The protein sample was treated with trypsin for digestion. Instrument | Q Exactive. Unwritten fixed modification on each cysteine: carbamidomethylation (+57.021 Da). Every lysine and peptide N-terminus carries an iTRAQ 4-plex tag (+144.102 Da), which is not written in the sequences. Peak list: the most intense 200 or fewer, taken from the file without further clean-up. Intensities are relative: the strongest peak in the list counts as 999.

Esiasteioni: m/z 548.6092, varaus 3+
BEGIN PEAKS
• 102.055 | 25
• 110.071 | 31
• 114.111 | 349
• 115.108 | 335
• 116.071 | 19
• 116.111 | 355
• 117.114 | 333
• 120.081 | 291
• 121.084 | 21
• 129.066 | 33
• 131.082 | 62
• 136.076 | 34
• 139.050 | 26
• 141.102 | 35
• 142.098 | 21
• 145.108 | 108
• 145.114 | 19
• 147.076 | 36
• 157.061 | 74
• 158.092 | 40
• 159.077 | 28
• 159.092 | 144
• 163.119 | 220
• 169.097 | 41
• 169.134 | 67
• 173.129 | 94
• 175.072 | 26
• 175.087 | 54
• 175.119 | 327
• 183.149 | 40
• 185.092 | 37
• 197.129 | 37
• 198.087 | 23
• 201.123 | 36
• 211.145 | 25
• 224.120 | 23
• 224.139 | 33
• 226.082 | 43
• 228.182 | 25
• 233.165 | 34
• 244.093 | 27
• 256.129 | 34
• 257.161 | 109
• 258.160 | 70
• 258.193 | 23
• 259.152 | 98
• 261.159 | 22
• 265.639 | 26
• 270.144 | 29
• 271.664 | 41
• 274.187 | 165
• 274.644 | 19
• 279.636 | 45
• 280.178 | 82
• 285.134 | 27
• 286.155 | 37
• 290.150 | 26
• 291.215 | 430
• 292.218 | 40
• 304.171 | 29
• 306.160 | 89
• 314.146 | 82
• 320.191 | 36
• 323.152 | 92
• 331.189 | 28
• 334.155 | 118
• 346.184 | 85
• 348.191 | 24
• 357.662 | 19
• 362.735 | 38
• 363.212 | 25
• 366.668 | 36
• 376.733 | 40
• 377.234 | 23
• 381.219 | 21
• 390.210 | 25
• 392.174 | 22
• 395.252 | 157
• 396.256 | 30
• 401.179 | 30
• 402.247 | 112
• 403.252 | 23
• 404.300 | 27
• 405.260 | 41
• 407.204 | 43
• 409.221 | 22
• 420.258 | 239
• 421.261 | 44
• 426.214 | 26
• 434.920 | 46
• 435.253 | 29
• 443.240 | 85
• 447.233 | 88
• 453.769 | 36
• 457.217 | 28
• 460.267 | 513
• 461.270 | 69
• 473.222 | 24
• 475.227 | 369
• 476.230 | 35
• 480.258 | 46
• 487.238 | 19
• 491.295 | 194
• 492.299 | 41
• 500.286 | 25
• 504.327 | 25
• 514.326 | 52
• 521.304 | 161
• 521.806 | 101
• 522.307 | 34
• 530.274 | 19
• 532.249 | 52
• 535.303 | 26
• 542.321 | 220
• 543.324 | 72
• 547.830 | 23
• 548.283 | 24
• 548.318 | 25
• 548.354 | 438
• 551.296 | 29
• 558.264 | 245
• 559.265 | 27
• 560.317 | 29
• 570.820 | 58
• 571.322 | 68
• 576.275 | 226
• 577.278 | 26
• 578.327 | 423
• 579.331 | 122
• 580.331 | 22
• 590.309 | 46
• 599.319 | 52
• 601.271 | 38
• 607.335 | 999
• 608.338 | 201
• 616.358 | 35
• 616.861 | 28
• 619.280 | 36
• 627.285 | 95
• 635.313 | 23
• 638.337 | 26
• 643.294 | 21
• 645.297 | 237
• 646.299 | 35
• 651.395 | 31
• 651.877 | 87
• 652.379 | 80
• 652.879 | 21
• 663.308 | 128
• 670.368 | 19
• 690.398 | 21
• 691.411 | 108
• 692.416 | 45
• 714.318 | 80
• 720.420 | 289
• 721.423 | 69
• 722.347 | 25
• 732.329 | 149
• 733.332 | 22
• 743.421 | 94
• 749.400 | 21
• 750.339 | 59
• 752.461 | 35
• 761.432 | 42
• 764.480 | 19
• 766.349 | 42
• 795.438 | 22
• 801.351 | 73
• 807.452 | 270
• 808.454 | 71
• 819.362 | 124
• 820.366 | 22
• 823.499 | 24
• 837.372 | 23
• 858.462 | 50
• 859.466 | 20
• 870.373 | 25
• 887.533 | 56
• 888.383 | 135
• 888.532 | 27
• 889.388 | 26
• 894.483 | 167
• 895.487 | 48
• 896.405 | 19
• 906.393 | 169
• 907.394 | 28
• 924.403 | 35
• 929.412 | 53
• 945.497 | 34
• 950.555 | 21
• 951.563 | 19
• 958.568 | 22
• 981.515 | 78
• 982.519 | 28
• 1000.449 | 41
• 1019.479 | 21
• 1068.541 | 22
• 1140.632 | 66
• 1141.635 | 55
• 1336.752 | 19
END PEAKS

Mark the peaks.
y1 +R = 175.119, y2 +V = 274.187, y3 +W = 460.267, y4 +F = 607.335, y4^2 = 304.171, y5 +L = 720.420, y6 +S = 807.452, y7 +S = 894.483, y8 +S = 981.515, y9 +S = 1068.541, b1 +N = 259.152, b2 +S = 346.184, b3 +E = 475.227, b4 +T = 576.275, b5 +S = 663.308, b6 +S = 750.339, b7 +S = 837.372, b8 +S = 924.403, y1-17 = 158.092, y2-17 = 257.161, y3-17 = 443.240, y4-17 = 590.309, b3-18 = 457.217, b4-18 = 558.264, b5-18 = 645.297, b6-18 = 732.329, b7-18 = 819.362, b8-18 = 906.393, b9-18 = 1019.479, a3 = 447.233, a4 = 548.283, a5 = 635.313, a6 = 722.347, a8 = 896.405, int. SS-28 = 147.076, int. SS-18 = 157.061, int. SL-28 = 173.129, int. SS = 175.072, int. SL = 201.123, int. LF-28 = 233.165, int. WV-28 = 258.160, int. LF = 261.159, int. WV = 286.155, int. FW-28 = 306.160, int. FW = 334.155, int. SLF = 348.191, imm. E = 102.055, imm. F = 120.081, imm. W = 159.092, cleaved tag = 145.108, reporter ion = 114.111, reporter ion = 115.108, reporter ion = 116.111, reporter ion = 117.114, imm. F iso1 = 121.084, y3 iso1 = 461.270, b3 iso1 = 476.230, b4-18 iso1 = 559.265, b4 iso1 = 577.278, y4 iso1 = 608.338, b5-18 iso1 = 646.299, y5 iso1 = 721.423, b6-18 iso1 = 733.332, y6 iso1 = 808.454, b7-18 iso1 = 820.366, y7 iso1 = 895.487, b8-18 iso1 = 907.394, y8 iso1 = 982.519

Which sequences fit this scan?
1. NSETSSSSLFWVR | 99%

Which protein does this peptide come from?
Flavin-containing monooxygenase (Gm4846, B2RWH8), residues 505 to 517.

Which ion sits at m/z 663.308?
m/z 663.308 is due to b5, that is, the first 5 residues (NSETS), charge 1+.

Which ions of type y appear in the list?
y1, y2, y3, y4, y5, y6, y7, y8 and y9.